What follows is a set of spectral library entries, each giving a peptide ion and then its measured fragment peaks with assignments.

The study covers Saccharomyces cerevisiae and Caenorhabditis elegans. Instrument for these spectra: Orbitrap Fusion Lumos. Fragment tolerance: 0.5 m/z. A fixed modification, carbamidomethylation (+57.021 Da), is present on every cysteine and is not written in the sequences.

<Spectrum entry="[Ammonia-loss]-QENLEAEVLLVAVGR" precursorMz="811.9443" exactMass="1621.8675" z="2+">
<m_z>136.1 147.1 155.9 169.0 171.1 175.1 185.1 199.2 200.1 212.2 213.2 232.1 241.1 255.0 279.1 283.1 300.1 310.1 311.0 326.4 327.2 331.2 336.4 340.1 355.1 356.2 402.3 413.2 434.9 440.3 441.1 449.1 451.1 455.1 468.1 469.2 473.0 486.0 501.2 557.2 580.3 597.2 614.3 615.4 645.3 652.4 668.3 669.3 708.3 727.5 728.4 782.2 797.3 826.5 827.4 877.3 917.1 955.6 1026.6 1027.7 1137.8 1155.6 1156.6 1278.8</m_z>
<rel_int>1452 1020 1020 976 1614 1171 1913 1009 1152 1212 2566 1858 1804 1028 1365 992 1280 985 1368 1290 1383 1384 1116 1313 9999 2861 3340 1086 1369 2534 1327 1004 1526 1063 3291 1889 992 1001 3523 992 1498 2497 4316 1409 1203 1267 1335 1252 1034 4204 2231 1305 1791 2473 1006 997 1075 2137 7856 3469 1344 1914 2751 1070</rel_int>
<ann>"" "" "" "" "" "y1" "" "" "" "" "" "y2" "b2" "" "" "" "" "" "" "" "" "y3" "" "" "b3" "b3 isotope" "y4" "" "" "" "" "" "b4-NH3" "" "b4" "" "" "" "y5" "" "b5-NH3" "b5" "y6" "y6 isotope" "" "" "b6" "" "" "y7" "y7 isotope" "" "b7" "y8" "y8 isotope" "" "" "y9" "y10" "y10 isotope" "" "y11" "" ""</ann>
</Spectrum>
Confidence in the match: secure, 99%